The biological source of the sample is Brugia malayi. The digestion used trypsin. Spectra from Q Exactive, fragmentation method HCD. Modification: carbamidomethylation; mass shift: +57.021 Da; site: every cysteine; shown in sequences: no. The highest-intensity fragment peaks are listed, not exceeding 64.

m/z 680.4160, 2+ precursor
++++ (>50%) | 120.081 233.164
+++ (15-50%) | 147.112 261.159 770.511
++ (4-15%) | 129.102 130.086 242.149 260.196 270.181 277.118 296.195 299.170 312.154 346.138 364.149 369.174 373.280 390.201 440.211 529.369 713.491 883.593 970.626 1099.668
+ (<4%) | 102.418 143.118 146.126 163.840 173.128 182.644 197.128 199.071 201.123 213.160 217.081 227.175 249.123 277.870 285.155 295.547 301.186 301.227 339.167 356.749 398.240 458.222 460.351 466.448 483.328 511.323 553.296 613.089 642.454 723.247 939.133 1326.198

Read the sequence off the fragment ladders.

The uncharged mass of the precursor at m/z 680.4160 (2+) is 1358.817 Da.

y ladder, starting at 19.018 for water plus a proton, read from the C-terminus:
y1 147.112: +128.094 = K
y2 260.196: +113.084 = L/I
y3 373.280: +113.084 = L/I
y? 529.369: +156.089 = possibly R, or G + V (order not shown)
y? 642.454: +113.085 = L/I
y? 713.491: +71.037 = A
y? 770.511: +57.020 = G
y? 883.593: +113.082 = L/I
y? 970.626: +87.033 = S
y? 1099.668: +129.042 = E
The gap from the last y ion to the whole peptide (MH+) is 260.16, which corresponds to possibly F + L/I (order not shown)

b series (read from the N-terminus; start 1.007, a proton):
b2 261.159: +260.152 = possibly F + L/I (order not shown)
b3 390.201: +129.042 = E

The steps fix <260.152>ESLGAL<156.089>LLK, where a mass stands for residues that they leave open. I and L are not distinguished.

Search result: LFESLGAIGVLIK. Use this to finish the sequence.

260.152: LF, 260.152 by calculation
156.089: GV, 156.090 by calculation
Its calculated mass is 1358.817 Da, and the precursor gives 1358.817.

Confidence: firm, 99%
Annotated peaks: imm(F) at 120.08, y1-H2O at 129.10, y1-NH3 at 130.09, y1 at 147.11, internal SL-CO at 173.13, internal ES-H2O at 199.07, internal SL at 201.12, internal VL at 213.16, internal ES at 217.08, internal LI at 227.18, a2 at 233.16, internal LGA at 242.15, internal FE-CO at 249.12, y2 at 260.20, b2 at 261.16, internal IGV at 270.18, internal FE at 277.12, internal GAIG at 299.17, internal FES-H2O at 346.14, internal FES at 364.15, y3 at 373.28, b3 at 390.20, y5 at 529.37, y6 at 642.45, y7 at 713.49, y8 at 770.51, y9 at 883.59, y10 at 970.63, y11 at 1099.67